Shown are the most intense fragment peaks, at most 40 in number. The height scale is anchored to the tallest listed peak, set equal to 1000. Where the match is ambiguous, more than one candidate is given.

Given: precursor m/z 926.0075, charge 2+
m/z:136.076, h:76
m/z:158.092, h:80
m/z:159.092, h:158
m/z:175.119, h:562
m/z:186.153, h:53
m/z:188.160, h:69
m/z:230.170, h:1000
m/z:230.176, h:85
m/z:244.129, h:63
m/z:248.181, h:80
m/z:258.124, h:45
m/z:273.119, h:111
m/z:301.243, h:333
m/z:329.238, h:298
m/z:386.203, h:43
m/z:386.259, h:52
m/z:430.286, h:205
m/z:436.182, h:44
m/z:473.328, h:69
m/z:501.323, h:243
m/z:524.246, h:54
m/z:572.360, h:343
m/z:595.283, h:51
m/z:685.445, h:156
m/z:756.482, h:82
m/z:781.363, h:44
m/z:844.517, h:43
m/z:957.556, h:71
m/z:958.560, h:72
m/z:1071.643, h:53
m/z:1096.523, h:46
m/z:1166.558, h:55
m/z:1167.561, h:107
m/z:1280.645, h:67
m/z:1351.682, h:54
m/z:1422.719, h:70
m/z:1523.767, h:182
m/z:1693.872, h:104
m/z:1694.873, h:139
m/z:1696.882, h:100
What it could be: {"(tmt)-VTAAIASNIWAAYDR": "99%"}
Modifications: a TMT 6/10/11-plex tag on the N-terminus | Elemental formula: C81[13C]4H132N21[15N]O24 | Calculated monoisotopic mass: 1849.9889 Da | Error: +6.2 ppm | Explained intensity: 77% | Cleavages seen: 11 of 14 | Precursor neutral mass: 1850.000 Da | Stretches of unproven order: S7-N8, A12-D14
Annotated peaks:
immonium Y	136.08
y1-NH3	158.09
immonium W	159.09
y1	175.12
intact tag	230.17
int. TAA	244.13
int. WA	258.12
y2-NH3	273.12
a1	301.24
b1	329.24
int. IASN	386.20
b2	430.29
y3-NH3	436.18
a3	473.33
b3	501.32
y4	524.25
b4	572.36
y5	595.28
b5	685.45
b6	756.48
y6	781.36
b8	957.56
b8 M+1	958.56
y10	1166.56

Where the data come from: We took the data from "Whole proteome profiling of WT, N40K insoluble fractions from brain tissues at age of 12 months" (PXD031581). Derived from Mus musculus. Conditions of this sample: run type: fraction series; material: hippocampus; time: 12 months of age; extract: RIPA-insoluble fraction (8 M urea, 2% SDS); tmt mix: wild type and N40K transgenic; fraction: 32. For digestion, trypsin was used. Instrument: Q Exactive HF; fragmentation: HCD.